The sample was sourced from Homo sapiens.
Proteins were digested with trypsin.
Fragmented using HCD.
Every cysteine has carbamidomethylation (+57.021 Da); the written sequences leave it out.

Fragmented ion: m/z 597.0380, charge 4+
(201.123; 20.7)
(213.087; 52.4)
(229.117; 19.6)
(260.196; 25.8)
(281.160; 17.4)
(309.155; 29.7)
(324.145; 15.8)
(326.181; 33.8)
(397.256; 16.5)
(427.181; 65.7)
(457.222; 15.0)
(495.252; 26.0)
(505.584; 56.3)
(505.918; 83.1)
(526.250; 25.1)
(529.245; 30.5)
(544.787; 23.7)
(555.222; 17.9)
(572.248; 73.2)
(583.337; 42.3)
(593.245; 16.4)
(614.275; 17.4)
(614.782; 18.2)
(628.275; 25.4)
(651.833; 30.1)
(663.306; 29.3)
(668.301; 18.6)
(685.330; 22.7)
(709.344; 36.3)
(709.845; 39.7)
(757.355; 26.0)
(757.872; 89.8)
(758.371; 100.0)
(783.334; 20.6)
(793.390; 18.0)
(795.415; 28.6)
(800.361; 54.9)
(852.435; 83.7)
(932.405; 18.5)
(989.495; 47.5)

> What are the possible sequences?
- [Carbamyl]-GPKMDIDAPDVDVHGPDWHLK: confident, 99%

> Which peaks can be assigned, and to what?
260.196 [y2] | 397.256 [y3] | 583.337 [y4] | 795.415 [y6] | 852.435 [y7] | 989.495 [y8] | 495.252 [y8^2] | 544.787 [y9^2] | 651.833 [y11^2] | 709.344 [y12^2] | 757.872 [y13^2] | 505.584 [y13^3] | 793.390 [y14^2] | 326.181 [b3] | 457.222 [b4] | 229.117 [b4^2] | 572.248 [b5] | 685.330 [b6] | 800.361 [b7] | 309.155 [b3-NH3] | 555.222 [b5-NH3] | 668.301 [b6-NH3] | 783.334 [b7-NH3] | 213.087 [int PD] | 324.145 [int WH] | 427.181 [int PDVD] | 526.250 [int PDVDV] | 663.306 [int PDVDVH] | 505.918 [y13^3+i] | 709.845 [y12^2+i] | 758.371 [y13^2+i]

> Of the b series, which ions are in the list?
b3, b4, b5, b6 and b7.